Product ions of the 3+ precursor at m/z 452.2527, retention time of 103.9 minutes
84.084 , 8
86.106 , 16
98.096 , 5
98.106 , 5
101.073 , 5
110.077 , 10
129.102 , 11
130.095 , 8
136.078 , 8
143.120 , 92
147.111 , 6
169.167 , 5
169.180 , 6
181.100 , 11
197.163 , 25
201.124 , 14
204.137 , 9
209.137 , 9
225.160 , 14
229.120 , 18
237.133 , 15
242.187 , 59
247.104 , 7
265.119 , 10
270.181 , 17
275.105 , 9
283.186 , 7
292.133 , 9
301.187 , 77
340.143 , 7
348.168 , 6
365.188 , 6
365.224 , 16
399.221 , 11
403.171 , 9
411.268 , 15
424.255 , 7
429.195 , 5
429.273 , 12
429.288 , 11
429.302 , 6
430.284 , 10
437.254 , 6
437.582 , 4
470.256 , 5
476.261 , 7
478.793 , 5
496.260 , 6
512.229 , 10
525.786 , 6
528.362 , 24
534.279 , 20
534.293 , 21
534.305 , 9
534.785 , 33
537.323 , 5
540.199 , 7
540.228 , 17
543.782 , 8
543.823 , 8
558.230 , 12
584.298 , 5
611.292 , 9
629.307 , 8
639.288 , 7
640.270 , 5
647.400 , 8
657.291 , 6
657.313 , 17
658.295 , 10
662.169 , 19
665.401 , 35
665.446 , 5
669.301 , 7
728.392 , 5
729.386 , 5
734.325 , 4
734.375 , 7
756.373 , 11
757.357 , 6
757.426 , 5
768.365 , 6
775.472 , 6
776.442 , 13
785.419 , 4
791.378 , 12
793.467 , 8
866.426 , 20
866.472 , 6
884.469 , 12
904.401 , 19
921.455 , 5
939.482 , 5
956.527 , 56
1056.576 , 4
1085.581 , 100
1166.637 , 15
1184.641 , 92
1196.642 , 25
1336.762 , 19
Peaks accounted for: 147.111 is y1, 204.137 is y2, 301.187 is y3, 429.288 is y4, 665.401 is y6, 793.467 is y7, 956.527 is y8, 1085.581 is y9, 1184.641 is y10, 270.181 is b2, 399.221 is b3, 129.102 is y1-18, 411.268 is y4-18, 776.442 is y7-17, 470.256 is y8-17^2, 534.279 is y9-18^2, 534.785 is y9-17^2, 1166.637 is y10-18, 143.120 is a1, 242.187 is a2, 201.124 is int VE-28, 209.137 is int HV-28, 229.120 is int VE, 237.133 is int HV, 558.230 is int EYQH, 136.078 is imm(Y)
ID: (cam)-IVEYQHVKPGK (75%)
Precursor neutral mass: 1353.736 Da

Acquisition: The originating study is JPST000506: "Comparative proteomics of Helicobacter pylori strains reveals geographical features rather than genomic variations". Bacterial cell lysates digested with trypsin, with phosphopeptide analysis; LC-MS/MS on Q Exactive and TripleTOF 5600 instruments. The sample: organism: Helicobacter pylori. Enzymatic digestion was performed using trypsin.